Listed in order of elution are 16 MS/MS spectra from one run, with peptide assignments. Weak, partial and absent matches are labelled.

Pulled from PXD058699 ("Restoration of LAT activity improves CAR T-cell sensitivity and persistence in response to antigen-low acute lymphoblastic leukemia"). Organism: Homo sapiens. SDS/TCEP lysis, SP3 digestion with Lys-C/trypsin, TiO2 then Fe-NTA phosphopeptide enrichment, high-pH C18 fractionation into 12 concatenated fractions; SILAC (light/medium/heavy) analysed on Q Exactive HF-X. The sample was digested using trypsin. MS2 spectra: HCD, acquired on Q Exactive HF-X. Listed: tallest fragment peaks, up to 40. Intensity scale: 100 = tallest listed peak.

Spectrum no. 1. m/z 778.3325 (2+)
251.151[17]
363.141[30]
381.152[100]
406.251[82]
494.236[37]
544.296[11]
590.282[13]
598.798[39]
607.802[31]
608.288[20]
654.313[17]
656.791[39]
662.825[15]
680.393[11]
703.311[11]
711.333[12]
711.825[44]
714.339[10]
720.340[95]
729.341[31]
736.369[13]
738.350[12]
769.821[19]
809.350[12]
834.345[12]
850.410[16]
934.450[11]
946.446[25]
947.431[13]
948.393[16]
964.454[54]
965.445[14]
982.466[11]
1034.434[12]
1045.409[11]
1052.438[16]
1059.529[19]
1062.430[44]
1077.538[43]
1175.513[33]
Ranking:
- DQHLNNSSSS[Phospho]PQR[Label:13C(6)] (confidence 85%)
- DQHLNNSSS[Phospho]SPQR[Label:13C(6)] (confidence 10%)
Too few site-determining ions to place the modification firmly.
Explained intensity: 61%; Protein's organism: Homo sapiens; Order not shown by the fragments: D1-Q2, S8-S10, P11-R13
Peak assignments, assuming the first:
| m/z | ion |
|---|---|
| 406.251 | y3 |
| 834.345 | y7 |
| 948.393 | y8 |
| 1062.430 | y9 |
| 1175.513 | y10 |
| 656.791 | y11^2+ |
| 381.152 | b3 |
| 494.236 | b4 |
| 809.350 | b7 |
| 736.369 | y7-H3PO4 |
| 850.410 | y8-H3PO4 |
| 964.454 | y9-H3PO4 |
| 1045.409 | y9-NH3 |
| 1077.538 | y10-H3PO4 |
| 607.802 | y11-H3PO4^2+ |
| 363.141 | b3-H2O |
| 1052.438 | b10-H3PO4 |
| 729.341 | precursor-H3PO4^2+ |
| 769.821 | precursor-NH3^2+ |
| 251.151 | int(HL) |

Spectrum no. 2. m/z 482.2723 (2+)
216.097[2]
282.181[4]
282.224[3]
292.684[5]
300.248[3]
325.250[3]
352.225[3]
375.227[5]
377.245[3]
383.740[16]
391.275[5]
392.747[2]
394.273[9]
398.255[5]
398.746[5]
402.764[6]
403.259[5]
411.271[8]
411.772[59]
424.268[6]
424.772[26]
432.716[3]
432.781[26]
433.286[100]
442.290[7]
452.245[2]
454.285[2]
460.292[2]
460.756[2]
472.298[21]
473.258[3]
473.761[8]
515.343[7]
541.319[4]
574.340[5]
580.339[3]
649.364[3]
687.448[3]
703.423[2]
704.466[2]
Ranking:
- R[Label:13C(6)]R[Label:13C(6)]S[Phospho]PPPR[Label:13C(6)] (confidence 70%)
Peak assignments:
| m/z | ion |
|---|---|
| 472.298 | y4 |
| 325.250 | b2 |
| 454.285 | y4-H2O |
| 541.319 | y5-H3PO4 |
| 352.225 | y6-H3PO4^2+ |
| 394.273 | b3-H3PO4 |
| 433.286 | precursor-H3PO4^2+ |
| 473.258 | precursor-H2O^2+ |
| 473.761 | precursor-NH3^2+ |

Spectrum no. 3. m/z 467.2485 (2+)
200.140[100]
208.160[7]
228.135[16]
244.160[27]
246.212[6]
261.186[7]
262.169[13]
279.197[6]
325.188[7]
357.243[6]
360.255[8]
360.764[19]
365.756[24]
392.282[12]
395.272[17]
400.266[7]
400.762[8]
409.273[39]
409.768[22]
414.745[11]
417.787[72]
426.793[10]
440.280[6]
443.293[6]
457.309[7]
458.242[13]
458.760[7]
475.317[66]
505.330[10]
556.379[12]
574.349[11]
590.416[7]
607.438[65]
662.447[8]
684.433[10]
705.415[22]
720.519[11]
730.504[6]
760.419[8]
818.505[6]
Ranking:
- EK[Label:2H(4)]S[Phospho]PSLGK[Label:2H(4)] (confidence 55%)
Peak assignments:
| m/z | ion |
|---|---|
| 208.160 | y2 |
| 505.330 | y5 |
| 262.169 | b2 |
| 574.349 | y6-H3PO4 |
| 244.160 | b2-H2O |
| 458.242 | precursor-H2O^2+ |

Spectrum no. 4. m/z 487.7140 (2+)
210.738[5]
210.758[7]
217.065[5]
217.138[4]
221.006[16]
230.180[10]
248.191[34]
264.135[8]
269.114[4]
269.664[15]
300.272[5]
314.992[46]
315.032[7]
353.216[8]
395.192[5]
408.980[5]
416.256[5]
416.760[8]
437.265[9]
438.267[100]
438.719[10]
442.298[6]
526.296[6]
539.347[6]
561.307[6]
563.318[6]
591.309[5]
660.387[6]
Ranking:
- M[Oxidation]S[Phospho]PDTVPK[Label:2H(4)] (confidence 65%)
Peak assignments:
| m/z | ion |
|---|---|
| 248.191 | y2 |
| 660.387 | y6 |
| 230.180 | y2-H2O |
| 217.065 | b2-H3PO4 |
| 438.719 | precursor-H3PO4^2+ |

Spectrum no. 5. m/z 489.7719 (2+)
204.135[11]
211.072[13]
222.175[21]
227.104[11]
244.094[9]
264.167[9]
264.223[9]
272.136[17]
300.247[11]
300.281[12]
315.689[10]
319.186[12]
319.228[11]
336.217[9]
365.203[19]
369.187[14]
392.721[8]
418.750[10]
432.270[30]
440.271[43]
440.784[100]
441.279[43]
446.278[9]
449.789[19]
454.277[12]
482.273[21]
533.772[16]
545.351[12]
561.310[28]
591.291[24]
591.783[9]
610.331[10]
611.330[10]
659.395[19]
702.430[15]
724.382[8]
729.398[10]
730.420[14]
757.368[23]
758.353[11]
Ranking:
- R[Label:13C(6)]SS[Phospho]LLNAK[Label:2H(4)] (confidence 50%)
- R[Label:13C(6)]S[Phospho]SLLNAK[Label:2H(4)] (confidence 30%)
- R[Label:13C(6)]SS[Phospho]ILNAK[Label:2H(4)] (confidence 20%)
Peak assignments, assuming the first:
| m/z | ion |
|---|---|
| 222.175 | y2 |
| 336.217 | y3 |
| 729.398 | y6 |
| 365.203 | y6^2+ |
| 757.368 | b6 |
| 319.186 | b3-H3PO4 |
| 432.270 | b4-H3PO4 |
| 545.351 | b5-H3PO4 |
| 659.395 | b6-H3PO4 |
| 730.420 | b7-H3PO4 |
| 440.784 | precursor-H3PO4^2+ |

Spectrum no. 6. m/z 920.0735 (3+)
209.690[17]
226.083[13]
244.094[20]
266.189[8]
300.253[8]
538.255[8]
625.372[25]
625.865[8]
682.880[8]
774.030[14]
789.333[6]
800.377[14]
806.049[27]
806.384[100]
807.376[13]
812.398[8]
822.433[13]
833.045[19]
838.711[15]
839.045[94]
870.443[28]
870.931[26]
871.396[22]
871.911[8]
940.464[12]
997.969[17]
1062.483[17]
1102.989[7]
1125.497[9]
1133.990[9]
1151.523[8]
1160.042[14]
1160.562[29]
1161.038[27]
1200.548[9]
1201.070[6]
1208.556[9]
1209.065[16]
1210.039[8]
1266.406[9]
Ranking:
- ENPPVEDS[Phospho]SDEDDK[Label:2H(4)]R[Label:13C(6)]NQGNLYDK[Label:2H(4)] (confidence 45%)
- ENPPVEDSS[Phospho]DEDDK[Label:2H(4)]R[Label:13C(6)]NQGNLYDK[Label:2H(4)] (confidence 40%)
Too few site-determining ions to place the modification firmly.
Protein's organism: Homo sapiens
Peak assignments, assuming the first:
| m/z | ion |
|---|---|
| 625.372 | y10^2+ |
| 682.880 | y11^2+ |
| 839.045 | y21^3+ |
| 244.094 | b2 |
| 940.464 | y16-H3PO4^2+ |
| 997.969 | y17-H3PO4^2+ |
| 1062.483 | y18-H3PO4^2+ |
| 1160.562 | y20-H3PO4^2+ |
| 1200.548 | y20-H2O^2+ |
| 1209.065 | y21-H3PO4^2+ |
| 226.083 | b2-H2O |

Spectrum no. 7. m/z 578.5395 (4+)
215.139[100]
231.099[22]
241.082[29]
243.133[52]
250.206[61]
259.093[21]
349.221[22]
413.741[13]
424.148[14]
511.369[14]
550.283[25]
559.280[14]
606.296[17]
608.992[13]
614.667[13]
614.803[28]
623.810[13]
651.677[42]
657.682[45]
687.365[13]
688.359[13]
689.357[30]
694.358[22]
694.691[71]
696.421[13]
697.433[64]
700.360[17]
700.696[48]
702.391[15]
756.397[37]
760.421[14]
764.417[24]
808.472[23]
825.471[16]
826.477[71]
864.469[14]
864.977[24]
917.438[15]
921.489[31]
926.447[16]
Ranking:
- IEENSLK[Label:2H(4)]EEES[Phospho]IEGEK[Label:2H(4)]EVK[Label:2H(4)] (confidence 80%)
- IEENS[Phospho]LK[Label:2H(4)]EEESIEGEK[Label:2H(4)]EVK[Label:2H(4)] (confidence 10%)
Too few site-determining ions to place the modification firmly.
Protein's organism: Homo sapiens
Peak assignments, assuming the first:
| m/z | ion |
|---|---|
| 250.206 | y2 |
| 511.369 | y4 |
| 697.433 | y6 |
| 349.221 | y6^2+ |
| 826.477 | y7 |
| 413.741 | y7^2+ |
| 243.133 | b2 |
| 808.472 | y7-H2O |
| 764.417 | y13-H3PO4^2+ |
| 864.469 | y15-H3PO4^2+ |
| 215.139 | a2 |
| 231.099 | int(EE-CO) |
| 241.082 | int(EE-H2O) |
| 259.093 | int(EE) |
| 864.977 | y15-H3PO4^2+ 13C |

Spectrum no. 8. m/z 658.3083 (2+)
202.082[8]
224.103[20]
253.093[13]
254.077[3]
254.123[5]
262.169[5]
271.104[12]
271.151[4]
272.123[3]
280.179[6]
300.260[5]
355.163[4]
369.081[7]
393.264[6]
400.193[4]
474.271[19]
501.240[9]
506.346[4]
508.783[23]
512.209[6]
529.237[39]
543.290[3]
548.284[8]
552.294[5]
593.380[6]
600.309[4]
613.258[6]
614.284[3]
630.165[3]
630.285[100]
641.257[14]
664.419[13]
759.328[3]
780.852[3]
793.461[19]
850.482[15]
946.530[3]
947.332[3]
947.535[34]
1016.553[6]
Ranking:
- NSS[Phospho]PGEASLLEK[Label:2H(4)] (confidence 99%)
Explained intensity: 42%; Protein's organism: Homo sapiens; Order not shown by the fragments: N1-S2, E11-K12
Peak assignments:
| m/z | ion |
|---|---|
| 280.179 | y2 |
| 393.264 | y3 |
| 506.346 | y4 |
| 593.380 | y5 |
| 664.419 | y6 |
| 793.461 | y7 |
| 850.482 | y8 |
| 947.535 | y9 |
| 474.271 | y9^2+ |
| 202.082 | b2 |
| 369.081 | b3 |
| 262.169 | y2-H2O |
| 1016.553 | y10-H3PO4 |
| 508.783 | y10-H3PO4^2+ |
| 552.294 | y11-H3PO4^2+ |
| 271.104 | b3-H3PO4 |
| 355.163 | int(PGEA) |

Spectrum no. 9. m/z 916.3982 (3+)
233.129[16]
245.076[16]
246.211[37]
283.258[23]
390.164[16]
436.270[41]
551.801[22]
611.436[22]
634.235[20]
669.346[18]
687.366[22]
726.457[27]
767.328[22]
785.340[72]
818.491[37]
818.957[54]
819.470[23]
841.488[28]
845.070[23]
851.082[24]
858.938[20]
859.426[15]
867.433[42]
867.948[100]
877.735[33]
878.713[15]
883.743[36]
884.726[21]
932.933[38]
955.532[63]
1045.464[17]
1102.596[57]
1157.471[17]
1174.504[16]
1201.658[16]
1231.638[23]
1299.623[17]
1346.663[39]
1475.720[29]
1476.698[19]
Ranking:
- K[Label:2H(4)]LS[Phospho]S[Phospho]SSEPYEEDEFNDDQSIK[Label:2H(4)]K[Label:2H(4)] (confidence 20%)
- K[Label:2H(4)]LSS[Phospho]S[Phospho]SEPYEEDEFNDDQSIK[Label:2H(4)]K[Label:2H(4)] (confidence 15%)
- K[Label:2H(4)]LSS[Phospho]SS[Phospho]EPYEEDEFNDDQSIK[Label:2H(4)]K[Label:2H(4)] (confidence 15%)
- K[Label:2H(4)]LS[Phospho]SSS[Phospho]EPYEEDEFNDDQSIK[Label:2H(4)]K[Label:2H(4)] (confidence 15%)
Too few site-determining ions to place the modification firmly.
Peak assignments, assuming the first:
| m/z | ion |
|---|---|
| 283.258 | y2 |
| 611.436 | y5 |
| 726.457 | y6 |
| 841.488 | y7 |
| 955.532 | y8 |
| 1102.596 | y9 |
| 551.801 | y9^2+ |
| 1231.638 | y10 |
| 1346.663 | y11 |
| 1475.720 | y12 |
| 932.933 | y15^2+ |
| 246.211 | b2 |
| 785.340 | b7-H3PO4 |
| 1045.464 | b9-H3PO4 |
| 1174.504 | b10-H3PO4 |
| 883.743 | precursor-H3PO4^3+ |
| 245.076 | int(ED) |
| 390.164 | int(EPY) |
| 634.235 | int(PYEED) |

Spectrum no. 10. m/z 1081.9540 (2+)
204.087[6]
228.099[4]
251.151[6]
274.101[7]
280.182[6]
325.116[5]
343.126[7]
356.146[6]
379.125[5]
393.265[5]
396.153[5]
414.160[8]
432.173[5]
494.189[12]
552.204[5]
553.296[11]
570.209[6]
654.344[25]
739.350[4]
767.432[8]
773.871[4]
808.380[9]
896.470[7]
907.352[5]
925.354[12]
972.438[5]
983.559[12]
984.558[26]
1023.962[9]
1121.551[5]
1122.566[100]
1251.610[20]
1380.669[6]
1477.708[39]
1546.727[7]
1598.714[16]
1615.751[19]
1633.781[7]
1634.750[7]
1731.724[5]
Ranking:
- GESSASS[Phospho]PEEPEEITC[Carbamidomethyl]LEK[Label:2H(4)] (confidence 95%)
Explained intensity: 60%; Protein's organism: Homo sapiens; Order not shown by the fragments: G1-S3, S4-A5, S6-S7, P11-E12, E18-K19
Peak assignments:
| m/z | ion |
|---|---|
| 280.182 | y2 |
| 393.265 | y3 |
| 553.296 | y4 |
| 654.344 | y5 |
| 767.432 | y6 |
| 896.470 | y7 |
| 1122.566 | y9 |
| 1251.610 | y10 |
| 1380.669 | y11 |
| 1477.708 | y12 |
| 739.350 | y12^2+ |
| 1731.724 | y14 |
| 274.101 | b3 |
| 432.173 | b5 |
| 1546.727 | y13-H3PO4 |
| 773.871 | y13-H3PO4^2+ |
| 343.126 | b4-H2O |
| 414.160 | b5-H2O |
| 356.146 | int(PEE) |

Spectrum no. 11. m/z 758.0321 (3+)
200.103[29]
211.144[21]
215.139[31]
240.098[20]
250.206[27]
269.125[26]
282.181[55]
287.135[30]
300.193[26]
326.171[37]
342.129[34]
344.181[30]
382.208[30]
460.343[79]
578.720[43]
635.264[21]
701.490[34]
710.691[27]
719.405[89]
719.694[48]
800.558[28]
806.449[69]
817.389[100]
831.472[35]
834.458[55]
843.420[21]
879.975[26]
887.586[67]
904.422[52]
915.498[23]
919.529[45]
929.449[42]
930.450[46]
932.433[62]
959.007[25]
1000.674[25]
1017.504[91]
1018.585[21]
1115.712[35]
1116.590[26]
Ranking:
- S[Phospho]TSSAM[Oxidation]SGSHQDLSVIQPIVK[Label:2H(4)] (confidence 65%)
- ST[Phospho]SSAM[Oxidation]SGSHQDLSVIQPIVK[Label:2H(4)] (confidence 15%)
- STS[Phospho]SAM[Oxidation]SGSHQDLSVIQPIVK[Label:2H(4)] (confidence 15%)
Too few site-determining ions to place the modification firmly.
Protein's organism: Homo sapiens
Peak assignments, assuming the first:
| m/z | ion |
|---|---|
| 250.206 | y2 |
| 460.343 | y4 |
| 701.490 | y6 |
| 800.558 | y7 |
| 887.586 | y8 |
| 1000.674 | y9 |
| 1115.712 | y10 |
| 806.449 | y15^2+ |
| 879.975 | y16^2+ |
| 915.498 | y17^2+ |
| 959.007 | y18^2+ |
| 282.181 | int(LSV-H2O) |
| 300.193 | int(LSV) |

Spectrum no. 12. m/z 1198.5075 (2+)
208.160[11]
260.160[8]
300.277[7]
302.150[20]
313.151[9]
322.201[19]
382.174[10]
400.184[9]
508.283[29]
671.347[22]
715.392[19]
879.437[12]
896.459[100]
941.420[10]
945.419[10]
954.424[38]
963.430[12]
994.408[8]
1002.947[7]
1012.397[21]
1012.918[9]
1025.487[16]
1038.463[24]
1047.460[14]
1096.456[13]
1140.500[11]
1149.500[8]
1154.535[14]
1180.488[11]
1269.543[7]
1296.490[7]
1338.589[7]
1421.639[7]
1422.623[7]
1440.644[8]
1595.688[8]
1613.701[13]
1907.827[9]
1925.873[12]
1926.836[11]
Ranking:
- GFPAPSQSSTS[Phospho]DEEPGAYWNGK[Label:2H(4)] (confidence 60%)
- GFPAPSQSS[Phospho]TSDEEPGAYWNGK[Label:2H(4)] (confidence 15%)
- GFPAPSQS[Phospho]STSDEEPGAYWNGK[Label:2H(4)] (confidence 10%)
- GFPAPSQSST[Phospho]SDEEPGAYWNGK[Label:2H(4)] (confidence 10%)
Too few site-determining ions to place the modification firmly.
Protein's organism: Homo sapiens
Peak assignments, assuming the first:
| m/z | ion |
|---|---|
| 208.160 | y2 |
| 322.201 | y3 |
| 508.283 | y4 |
| 671.347 | y5 |
| 896.459 | y8 |
| 1025.487 | y9 |
| 1154.535 | y10 |
| 1012.397 | y18^2+ |
| 1096.456 | y20^2+ |
| 302.150 | b3 |
| 879.437 | y8-NH3 |
| 1338.589 | y12-H3PO4 |
| 1613.701 | y15-H3PO4 |
| 1925.873 | y18-H3PO4 |
| 963.430 | y18-H3PO4^2+ |
| 1047.460 | y20-H3PO4^2+ |
| 1149.500 | precursor-H3PO4^2+ |
| 313.151 | int(PSQ) |
| 400.184 | int(PSQS) |

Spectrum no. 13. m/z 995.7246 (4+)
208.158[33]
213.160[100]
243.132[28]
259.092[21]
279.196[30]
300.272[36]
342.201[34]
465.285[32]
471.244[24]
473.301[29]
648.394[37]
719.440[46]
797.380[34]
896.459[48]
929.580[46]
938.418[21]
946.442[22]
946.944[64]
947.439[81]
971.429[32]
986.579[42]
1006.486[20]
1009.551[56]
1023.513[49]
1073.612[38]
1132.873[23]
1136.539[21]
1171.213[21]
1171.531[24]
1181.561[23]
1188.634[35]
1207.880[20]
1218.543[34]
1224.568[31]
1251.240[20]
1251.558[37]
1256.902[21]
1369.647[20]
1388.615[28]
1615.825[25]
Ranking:
- VLEESSIENQDVS[Phospho]QER[Label:13C(6)]PHSNGELQDSGPLAQQLAGK[Label:2H(4)] (confidence 30%)
- VLEESSIENQDVSQER[Label:13C(6)]PHS[Phospho]NGELQDSGPLAQQLAGK[Label:2H(4)] (confidence 25%)
- VLEESS[Phospho]IENQDVSQER[Label:13C(6)]PHSNGELQDSGPLAQQLAGK[Label:2H(4)] (confidence 20%)
- VLEES[Phospho]SIENQDVSQER[Label:13C(6)]PHSNGELQDSGPLAQQLAGK[Label:2H(4)] (confidence 10%)
Too few site-determining ions to place the modification firmly.
Protein's organism: Homo sapiens
Peak assignments, assuming the first:
| m/z | ion |
|---|---|
| 208.158 | y2 |
| 279.196 | y3 |
| 648.394 | y6 |
| 719.440 | y7 |
| 929.580 | y9 |
| 465.285 | y9^2+ |
| 986.579 | y10 |
| 1073.612 | y11 |
| 1188.634 | y12 |
| 213.160 | b2 |
| 342.201 | b3 |
| 471.244 | b4 |

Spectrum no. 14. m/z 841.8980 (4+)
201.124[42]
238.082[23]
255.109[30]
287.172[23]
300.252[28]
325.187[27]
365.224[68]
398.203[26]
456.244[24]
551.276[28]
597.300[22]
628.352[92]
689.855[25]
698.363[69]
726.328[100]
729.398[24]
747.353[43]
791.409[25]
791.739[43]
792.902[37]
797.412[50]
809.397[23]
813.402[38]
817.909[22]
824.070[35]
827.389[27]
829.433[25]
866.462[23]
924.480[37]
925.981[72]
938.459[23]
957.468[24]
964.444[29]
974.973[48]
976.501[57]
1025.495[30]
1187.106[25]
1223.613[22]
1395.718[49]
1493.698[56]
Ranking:
- SLS[Phospho]QGTQLPSHVTPTTGVPTMSLHTPPS[Phospho]PSR[Label:13C(6)] (confidence 50%)
- SLSQGT[Phospho]QLPSHVTPTTGVPTMSLHTPPS[Phospho]PSR[Label:13C(6)] (confidence 30%)
- SLSQGTQLPS[Phospho]HVTPTTGVPTMSLHTPPS[Phospho]PSR[Label:13C(6)] (confidence 5%)
Too few site-determining ions to place the modification firmly.
Protein's organism: Homo sapiens
Peak assignments, assuming the first:
| m/z | ion |
|---|---|
| 365.224 | y3 |
| 726.328 | y6 |
| 964.444 | y8 |
| 1493.698 | y13 |
| 747.353 | y13^2+ |
| 974.973 | y18^2+ |
| 1025.495 | y19^2+ |
| 824.070 | y23^3+ |
| 201.124 | b2 |
| 628.352 | y6-H3PO4 |
| 729.398 | y7-H3PO4 |
| 866.462 | y8-H3PO4 |
| 1395.718 | y13-H3PO4 |
| 698.363 | y13-H3PO4^2+ |
| 925.981 | y18-H3PO4^2+ |
| 976.501 | y19-H3PO4^2+ |
| 398.203 | b4-H3PO4 |
| 797.412 | b8-H3PO4 |
| 456.244 | int(PTTGV) |

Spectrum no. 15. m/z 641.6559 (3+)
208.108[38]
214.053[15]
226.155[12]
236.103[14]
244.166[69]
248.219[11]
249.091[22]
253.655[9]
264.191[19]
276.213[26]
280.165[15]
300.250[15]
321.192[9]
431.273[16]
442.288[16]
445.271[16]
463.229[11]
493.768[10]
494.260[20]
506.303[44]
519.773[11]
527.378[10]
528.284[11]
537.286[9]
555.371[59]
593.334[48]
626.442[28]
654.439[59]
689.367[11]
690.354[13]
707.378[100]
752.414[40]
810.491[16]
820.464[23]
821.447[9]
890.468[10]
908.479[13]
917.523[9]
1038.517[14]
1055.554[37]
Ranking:
- R[Label:13C(6)]IPS[Phospho]IVSS[Phospho]PLNSPLDR[Label:13C(6)] (confidence 90%)
- R[Label:13C(6)]IPS[Phospho]IVS[Phospho]SPLNSPLDR[Label:13C(6)] (confidence 10%)
Too few site-determining ions to place the modification firmly.
Explained intensity: 52%; Protein's organism: Homo sapiens; Order not shown by the fragments: R1-I2, P3-V6, S7-S8, P13-R16
Peak assignments, assuming the first:
| m/z | ion |
|---|---|
| 506.303 | y4 |
| 253.655 | y4^2+ |
| 593.334 | y5 |
| 707.378 | y6 |
| 820.464 | y7 |
| 917.523 | y8 |
| 276.213 | b2 |
| 752.414 | b6 |
| 689.367 | y6-H2O |
| 690.354 | y6-NH3 |
| 493.768 | y9-H3PO4^2+ |
| 537.286 | y10-H3PO4^2+ |
| 442.288 | b4-H3PO4 |
| 555.371 | b5-H3PO4 |
| 654.439 | b6-H3PO4 |
| 248.219 | a2 |

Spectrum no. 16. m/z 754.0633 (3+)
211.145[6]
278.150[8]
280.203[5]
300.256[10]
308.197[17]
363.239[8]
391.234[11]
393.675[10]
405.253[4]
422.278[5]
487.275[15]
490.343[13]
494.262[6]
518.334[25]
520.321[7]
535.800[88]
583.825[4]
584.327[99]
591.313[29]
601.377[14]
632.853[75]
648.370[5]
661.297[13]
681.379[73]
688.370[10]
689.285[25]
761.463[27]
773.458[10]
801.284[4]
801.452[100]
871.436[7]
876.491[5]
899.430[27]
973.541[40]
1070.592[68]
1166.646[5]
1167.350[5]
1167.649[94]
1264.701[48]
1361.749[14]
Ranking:
- AET[Phospho]PPLPIPPPPPDIQPLER[Label:13C(6)] (confidence 99%)
Explained intensity: 89%; Protein's organism: Homo sapiens; Order not shown by the fragments: A1-L6, P7-I8, P17-R20
Peak assignments:
| m/z | ion |
|---|---|
| 520.321 | y4 |
| 648.370 | y5 |
| 761.463 | y6 |
| 876.491 | y7 |
| 973.541 | y8 |
| 487.275 | y8^2+ |
| 1070.592 | y9 |
| 535.800 | y9^2+ |
| 1167.649 | y10 |
| 584.327 | y10^2+ |
| 1264.701 | y11 |
| 632.853 | y11^2+ |
| 1361.749 | y12 |
| 681.379 | y12^2+ |
| 689.285 | b6 |
| 899.430 | b8 |
| 405.253 | y3-H2O |
| 591.313 | b6-H3PO4 |
| 688.370 | b7-H3PO4 |
| 801.452 | b8-H3PO4 |
| 661.297 | a6 |
| 871.436 | a8 |
| 211.145 | int(PL) |
| 308.197 | int(PPL) |
| 518.334 | int(PPLPI) |